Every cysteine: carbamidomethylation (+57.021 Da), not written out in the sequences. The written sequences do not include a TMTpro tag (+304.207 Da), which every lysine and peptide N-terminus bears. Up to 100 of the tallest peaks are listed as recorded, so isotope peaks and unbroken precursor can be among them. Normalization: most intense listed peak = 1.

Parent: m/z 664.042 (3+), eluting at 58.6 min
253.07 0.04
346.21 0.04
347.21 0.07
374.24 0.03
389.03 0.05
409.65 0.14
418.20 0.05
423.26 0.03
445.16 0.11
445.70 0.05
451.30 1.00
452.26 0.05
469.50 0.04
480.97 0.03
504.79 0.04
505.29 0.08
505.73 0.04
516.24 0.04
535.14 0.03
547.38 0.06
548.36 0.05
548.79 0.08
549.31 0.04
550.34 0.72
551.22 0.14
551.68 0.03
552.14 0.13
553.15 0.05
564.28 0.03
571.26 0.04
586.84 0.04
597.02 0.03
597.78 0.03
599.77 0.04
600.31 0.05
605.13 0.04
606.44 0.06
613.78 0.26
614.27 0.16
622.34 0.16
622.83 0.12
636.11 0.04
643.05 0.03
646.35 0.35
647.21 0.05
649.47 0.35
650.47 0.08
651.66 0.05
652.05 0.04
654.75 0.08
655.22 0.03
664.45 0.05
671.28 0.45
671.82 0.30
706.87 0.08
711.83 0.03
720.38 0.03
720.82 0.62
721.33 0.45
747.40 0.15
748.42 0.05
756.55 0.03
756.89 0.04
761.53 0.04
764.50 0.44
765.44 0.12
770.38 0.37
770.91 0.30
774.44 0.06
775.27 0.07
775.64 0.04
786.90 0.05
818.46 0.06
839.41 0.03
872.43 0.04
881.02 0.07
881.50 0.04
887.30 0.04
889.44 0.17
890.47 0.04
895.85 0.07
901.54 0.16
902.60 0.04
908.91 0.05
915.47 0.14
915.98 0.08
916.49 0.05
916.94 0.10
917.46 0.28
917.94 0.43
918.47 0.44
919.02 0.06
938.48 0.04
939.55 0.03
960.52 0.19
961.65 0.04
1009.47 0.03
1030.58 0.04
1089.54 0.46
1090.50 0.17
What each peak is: y1 +K at 451.30 | y2 +V at 550.34 | y3 +V at 649.47 | y4 +D at 764.50 | y5 +H at 901.54 | y6 +E at 1030.58 | y8 2+ +AA at 586.84 | y9 2+ +A at 622.34 | y12 2+ +EAE at 786.90 | b1 +I at 418.20 | b2 +E at 547.38 | b4 +AE at 747.40 | b5 +A at 818.46 | b6 +A at 889.44 | b6 2+ at 445.16 | b7 +A at 960.52 | b8 +E at 1089.54 | b9 2+ +H at 613.78 | b10 2+ +D at 671.28 | b11 2+ +V at 720.82 | b12 2+ +V at 770.38 | b3-H2O at 600.31 | y1 isotope at 452.26 | y3 isotope at 650.47 | b4 isotope at 748.42 | y4 isotope at 765.44 | b6 isotope at 890.47 | y5 isotope at 902.60 | b7 isotope at 961.65 | b8 isotope at 1090.50
Shortlist:
- IEAEAAAEHDVVK: 99%
Modifications: only the fixed ones
Formula: C75[13C]14H146N18[15N]4O28
Calculated mass: 1989.1028 Da
Matched intensity: 52%
Protein's organism: Streptomyces formicae
Measured neutral mass: 1989.104 Da
Residues whose order the peaks leave open: A3-E4

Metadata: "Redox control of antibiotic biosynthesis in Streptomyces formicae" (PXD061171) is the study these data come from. Sample organism: Streptomyces formicae. Sample details: material: whole-cell biomass; medium: SFM agar; time: 5 days growth. Digest: trypsin. The measurements used Orbitrap Eclipse as the mass spectrometer and CID for fragmentation. MS2 resolution: low (0.5 m/z tolerance).